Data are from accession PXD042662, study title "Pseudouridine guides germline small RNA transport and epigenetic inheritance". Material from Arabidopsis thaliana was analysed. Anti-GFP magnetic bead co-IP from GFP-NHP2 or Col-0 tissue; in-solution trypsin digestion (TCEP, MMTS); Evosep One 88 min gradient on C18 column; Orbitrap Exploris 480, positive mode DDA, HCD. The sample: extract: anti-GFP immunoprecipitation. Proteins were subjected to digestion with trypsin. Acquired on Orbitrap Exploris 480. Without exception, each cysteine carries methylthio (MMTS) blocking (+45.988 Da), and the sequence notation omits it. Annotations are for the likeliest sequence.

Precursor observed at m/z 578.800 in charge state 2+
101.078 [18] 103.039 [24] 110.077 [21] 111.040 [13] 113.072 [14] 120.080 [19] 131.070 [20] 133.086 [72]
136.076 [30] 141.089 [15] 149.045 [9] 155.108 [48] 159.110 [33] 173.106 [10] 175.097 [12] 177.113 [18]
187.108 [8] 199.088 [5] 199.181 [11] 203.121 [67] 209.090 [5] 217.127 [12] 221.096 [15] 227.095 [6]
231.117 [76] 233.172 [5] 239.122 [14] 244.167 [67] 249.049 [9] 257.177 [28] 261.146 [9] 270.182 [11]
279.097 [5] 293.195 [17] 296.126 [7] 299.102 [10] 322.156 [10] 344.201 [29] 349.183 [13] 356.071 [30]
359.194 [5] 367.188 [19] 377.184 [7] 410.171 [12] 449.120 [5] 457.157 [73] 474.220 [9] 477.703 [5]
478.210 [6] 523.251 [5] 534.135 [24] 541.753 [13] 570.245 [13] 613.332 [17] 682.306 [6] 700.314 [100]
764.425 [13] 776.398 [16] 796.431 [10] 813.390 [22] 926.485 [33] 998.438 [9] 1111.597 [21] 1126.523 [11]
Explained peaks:
- 203.12: a_2
- 231.12: b_2
- 244.17: y_2
- 344.20: b_3
- 359.19: y_3
- 457.16: PEDD internal
- 474.22: y_4
- 682.31: y_6-H2O
- 700.31: y_6
- 926.49: y_8
Candidates, best first: {"VMLLPEDDPK": "very strong"}
PTMs: none | Molecular formula: C51H85N11O17S | Theoretical neutral mass: 1155.5846 Da | Explained intensity: 36% | Backbone bonds with an ion: 6 of 9 | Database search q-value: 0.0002 | Precursor neutral mass: 1155.585 Da | Stretches of unproven order: V1-M2, P5-E6, P9-K10